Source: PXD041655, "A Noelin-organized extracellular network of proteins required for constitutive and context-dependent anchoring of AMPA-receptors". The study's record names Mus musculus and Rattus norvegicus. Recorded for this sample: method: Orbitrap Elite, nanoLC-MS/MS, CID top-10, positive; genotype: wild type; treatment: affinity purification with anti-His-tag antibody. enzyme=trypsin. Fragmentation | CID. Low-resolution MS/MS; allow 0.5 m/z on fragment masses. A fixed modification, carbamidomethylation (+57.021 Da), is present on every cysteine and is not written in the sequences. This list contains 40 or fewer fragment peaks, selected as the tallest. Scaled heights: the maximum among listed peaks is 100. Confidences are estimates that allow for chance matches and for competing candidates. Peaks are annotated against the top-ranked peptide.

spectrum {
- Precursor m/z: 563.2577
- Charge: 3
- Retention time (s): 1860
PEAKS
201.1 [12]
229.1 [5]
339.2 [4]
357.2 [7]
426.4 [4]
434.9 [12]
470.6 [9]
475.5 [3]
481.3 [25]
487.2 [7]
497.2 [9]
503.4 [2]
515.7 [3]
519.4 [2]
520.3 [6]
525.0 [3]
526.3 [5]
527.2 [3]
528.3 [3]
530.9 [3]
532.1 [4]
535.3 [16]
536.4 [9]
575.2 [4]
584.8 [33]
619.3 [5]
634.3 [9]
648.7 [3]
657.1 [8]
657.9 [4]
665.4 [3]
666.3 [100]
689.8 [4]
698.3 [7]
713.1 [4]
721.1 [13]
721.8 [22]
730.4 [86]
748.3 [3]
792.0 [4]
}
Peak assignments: 201.1 = a2 | 229.1 = b2 | 339.2 = b3-18 | 357.2 = b3 | 470.6 = y7^2 | 520.3 = b4 | 535.3 = y8^2 | 584.8 = y9^2 | 619.3 = b5 | 665.4 = y5 | 666.3 = y10^2 | 721.8 = y11-18^2 or y11-17^2 | 730.4 = y11^2 | 748.3 = b6
Matches:
1. DLQYVEKM(+15.99)ENQM(+15.99)K | 99%
Chemical formula: C70H114N18O26S2; Theoretical neutral mass: 1686.7593 Da; Backbone bonds with an ion: 6 of 12; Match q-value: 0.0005; Measured neutral mass: 1686.751 Da; Stretches of unproven order: D1-L2, K7-M8, E9-K13